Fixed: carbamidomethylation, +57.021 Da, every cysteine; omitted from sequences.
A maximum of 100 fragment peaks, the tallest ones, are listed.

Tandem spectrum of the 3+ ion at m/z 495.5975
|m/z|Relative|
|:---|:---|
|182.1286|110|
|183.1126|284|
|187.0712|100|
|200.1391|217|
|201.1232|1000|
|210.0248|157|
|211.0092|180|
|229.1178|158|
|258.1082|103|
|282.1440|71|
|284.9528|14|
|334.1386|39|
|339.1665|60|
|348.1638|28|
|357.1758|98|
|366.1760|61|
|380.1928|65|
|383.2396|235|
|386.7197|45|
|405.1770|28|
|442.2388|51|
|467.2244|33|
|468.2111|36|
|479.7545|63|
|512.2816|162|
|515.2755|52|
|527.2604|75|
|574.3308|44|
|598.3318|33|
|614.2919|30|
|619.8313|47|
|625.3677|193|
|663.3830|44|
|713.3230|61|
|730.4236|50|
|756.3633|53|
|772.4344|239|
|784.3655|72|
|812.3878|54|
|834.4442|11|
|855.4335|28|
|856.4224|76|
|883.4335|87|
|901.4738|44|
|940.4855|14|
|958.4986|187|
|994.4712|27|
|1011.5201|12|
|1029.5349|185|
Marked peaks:
| m/z | ion |
|---|---|
| 383.24 | y3 |
| 512.28 | y4 |
| 625.37 | y5 |
| 772.43 | y6 |
| 386.72 | y6++ |
| 901.47 | y7 |
| 958.50 | y8 |
| 479.75 | y8++ |
| 1029.53 | y9 |
| 515.28 | y9++ |
| 229.12 | b2 |
| 357.18 | b3 |
| 442.24 | y7-H2O++ |
| 940.49 | y8-H2O |
| 1011.52 | y9-H2O |
| 619.83 | y11-H2O++ |
| 339.17 | b3-H2O |
| 201.12 | a2 |
| 187.07 | int. GE |
| 258.11 | int. AGE |
| 334.14 | int. GEF |
| 348.16 | int. EHV-H2O |
| 366.18 | int. EHV |
| 380.19 | int. LEH |
| 405.18 | int. AGEF |
| 527.26 | int. FLEH |
Top hit: DLQVAGEFLEHVK (prob. 99%)
Modified residues: none
Elemental formula: C67H105N17O21
Monoisotopic mass: 1483.7671 Da
Mass error: +2.4 ppm
Backbone bonds with an ion: 9 of 12
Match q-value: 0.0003
Organism: Salmo salar
Observed mass: 1483.771 Da

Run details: Origin (species): Salmo salar. Sample conditions: material: blood plasma. The protease here was trypsin. The measurements were made on Q Exactive.